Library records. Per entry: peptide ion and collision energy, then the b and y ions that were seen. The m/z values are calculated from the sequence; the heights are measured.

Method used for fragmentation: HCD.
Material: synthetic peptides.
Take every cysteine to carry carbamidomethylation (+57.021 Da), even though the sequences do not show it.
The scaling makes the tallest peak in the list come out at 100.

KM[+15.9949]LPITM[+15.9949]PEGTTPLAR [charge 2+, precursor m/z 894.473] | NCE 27
	[175.12,13] [y1]
	[276.14,17] [b2]
	[389.22,52] [b3]
	[456.29,17] [y4]
	[557.34,9] [y5]
	[599.36,13] [b5]
	[700.37,43] [y13^2]
	[715.41,22] [y7]
	[756.91,30] [y14^2]
	[847.44,22] [b7]
	[941.51,100] [y9]
	[1088.54,13] [y10]
	[1189.59,26] [y11]
	[1302.67,4] [y12]
	[1399.72,96] [y13]
	[1512.81,13] [y14]

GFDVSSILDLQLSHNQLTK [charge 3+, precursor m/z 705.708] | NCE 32
	[147.11,9] [y1]
	[205.10,52] [b2]
	[248.16,15] [y2]
	[320.12,100] [b3]
	[361.24,7] [y3]
	[419.19,6] [b4]
	[489.30,3] [y4]
	[506.22,4] [b5]
	[534.79,2] [y9^2]
	[591.34,11] [y10^2]
	[603.35,11] [y5]
	[648.85,13] [y11^2]
	[705.39,33] [y12^2]
	[740.40,13] [y6]
	[761.93,14] [y13^2]
	[805.45,25] [y14^2]
	[827.44,31] [y7]
	[848.97,68] [y15^2]
	[898.50,18] [y16^2]
	[940.52,24] [y8]
	[956.01,28] [y17^2]
	[1068.58,14] [y9]
	[1181.66,10] [y10]
	[1296.69,16] [y11]
	[1409.77,10] [y12]

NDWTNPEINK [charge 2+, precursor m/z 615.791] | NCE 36
	[147.11,22] [y1]
	[230.08,50] [b2]
	[261.16,50] [y2]
	[300.67,2] [y5^2]
	[374.24,31] [y3]
	[416.16,23] [b3]
	[503.28,7] [y4]
	[517.20,4] [b4]
	[600.34,100] [y5]
	[714.38,26] [y6]
	[815.43,40] [y7]
	[1001.51,12] [y8]

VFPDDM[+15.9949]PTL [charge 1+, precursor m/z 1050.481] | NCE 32
	[233.15,7] [y2]
	[247.14,6] [b2]
	[330.20,70] [y3]
	[459.22,7] [b4]
	[477.24,14] [y4]
	[592.26,3] [y5]
	[721.29,15] [b6]
	[804.34,100] [y7]
	[951.41,11] [y8]

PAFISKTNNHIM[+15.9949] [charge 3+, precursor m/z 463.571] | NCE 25
	[166.05,34] [y1]
	[169.10,47] [b2]
	[279.14,17] [y2]
	[316.17,16] [b3]
	[373.17,5] [y6^2]
	[373.22,1] [b7^2]
	[416.20,3] [y3]
	[429.25,6] [b4]
	[437.22,6] [y7^2]
	[480.73,19] [y8^2]
	[516.28,3] [b5]
	[530.24,4] [y4]
	[537.27,28] [y9^2]
	[555.79,22] [b10^2]
	[610.81,100] [y10^2]
	[612.33,7] [b11^2]
	[644.28,8] [y5]
	[646.33,84] [y11^2]
	[745.33,17] [y6]
	[873.42,3] [y7]
	[960.46,10] [y8]
	[1073.54,2] [y9]

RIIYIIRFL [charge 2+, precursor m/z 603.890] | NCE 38
	[132.10,19] [y1]
	[279.17,29] [y2]
	[383.28,18] [b3]
	[435.27,17] [y3]
	[464.81,56] [b7^2]
	[546.34,45] [b4]
	[548.36,19] [y4]
	[659.42,100] [b5]
	[661.44,22] [y5]
	[772.51,39] [b6]
	[824.50,59] [y6]
	[937.59,64] [y7]
	[1050.67,47] [y8]

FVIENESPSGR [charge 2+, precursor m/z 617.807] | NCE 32
	[175.12,5] [y1]
	[232.14,3] [y2]
	[247.14,57] [b2]
	[319.17,2] [y3]
	[360.23,6] [b3]
	[373.68,1] [y7^2]
	[416.23,25] [y4]
	[489.27,3] [b4]
	[494.74,3] [y9^2]
	[503.26,43] [y5]
	[632.30,21] [y6]
	[746.34,69] [y7]
	[875.39,83] [y8]
	[988.47,100] [y9]
	[1087.54,7] [y10]

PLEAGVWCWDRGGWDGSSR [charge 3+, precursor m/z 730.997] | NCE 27
	[175.12,2] [y1]
	[211.14,28] [b2]
	[340.19,18] [b3]
	[406.20,21] [y4]
	[411.22,8] [b4]
	[468.25,3] [b5]
	[489.23,6] [y9^2]
	[546.74,2] [y10^2]
	[567.31,4] [b6]
	[639.78,3] [y11^2]
	[719.80,11] [y12^2]
	[812.84,29] [y13^2]
	[821.35,3] [y8]
	[862.37,11] [y14^2]
	[890.88,46] [y15^2]
	[893.39,2] [b15^2]
	[926.40,53] [y16^2]
	[977.45,3] [y9]
	[990.92,100] [y17^2]
	[1047.47,37] [y18^2]

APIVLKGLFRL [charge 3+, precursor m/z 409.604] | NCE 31
	[169.10,16] [b2]
	[274.68,1] [y4^2]
	[282.18,3] [b3]
	[288.20,3] [y2]
	[367.24,37] [y6^2]
	[381.25,4] [b4]
	[423.78,26] [y7^2]
	[435.27,28] [y3]
	[473.32,63] [y8^2]
	[529.86,55] [y9^2]
	[548.36,10] [y4]
	[578.38,22] [y10^2]
	[605.38,100] [y5]
	[733.47,45] [y6]
	[846.56,35] [y7]
	[945.62,14] [y8]
	[1058.71,1] [y9]

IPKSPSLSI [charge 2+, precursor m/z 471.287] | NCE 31
	[132.10,51] [y1]
	[211.14,7] [b2]
	[219.13,100] [y2]
	[305.68,6] [b6^2]
	[332.22,4] [y3]
	[339.24,4] [b3]
	[362.22,1] [b7^2]
	[405.74,15] [b8^2]
	[414.74,52] [y8^2]
	[426.27,12] [b4]
	[516.30,26] [y5]
	[523.32,4] [b5]
	[603.33,13] [y6]
	[610.36,52] [b6]
	[723.44,38] [b7]
	[731.43,24] [y7]
	[810.47,22] [b8]
	[828.48,82] [y8]

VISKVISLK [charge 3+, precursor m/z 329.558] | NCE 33
	[147.11,77] [y1]
	[213.16,25] [b2]
	[260.20,39] [y2]
	[300.19,29] [b3]
	[344.24,9] [y6^2]
	[347.23,100] [y3]
	[387.76,16] [y7^2]
	[428.29,27] [b4]
	[444.30,3] [y8^2]
	[460.31,69] [y4]
	[527.36,4] [b5]
	[559.38,95] [y5]
	[687.48,16] [y6]
	[774.51,39] [y7]

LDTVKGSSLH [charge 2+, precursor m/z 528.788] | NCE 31
	[156.08,100] [y1]
	[229.12,22] [b2]
	[269.16,4] [y2]
	[314.67,9] [y6^2]
	[330.17,32] [b3]
	[356.19,3] [y3]
	[364.21,3] [y7^2]
	[414.73,52] [y8^2]
	[429.23,6] [b4]
	[443.22,4] [y4]
	[472.25,34] [y9^2]
	[500.25,48] [y5]
	[628.34,50] [y6]
	[727.41,14] [y7]
	[788.41,10] [b8]
	[828.46,19] [y8]
	[901.50,22] [b9]
	[943.48,9] [y9]

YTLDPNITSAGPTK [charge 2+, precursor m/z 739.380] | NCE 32
	[147.11,3] [y1]
	[265.12,35] [b2]
	[345.21,5] [y3]
	[402.23,17] [y4]
	[473.27,9] [y5]
	[493.27,22] [y10^2]
	[550.78,2] [y11^2]
	[560.30,14] [y6]
	[661.35,27] [y7]
	[774.44,10] [y8]
	[888.48,11] [y9]
	[985.53,100] [y10]
	[1100.56,27] [y11]
	[1213.64,18] [y12]
	[1314.69,4] [y13]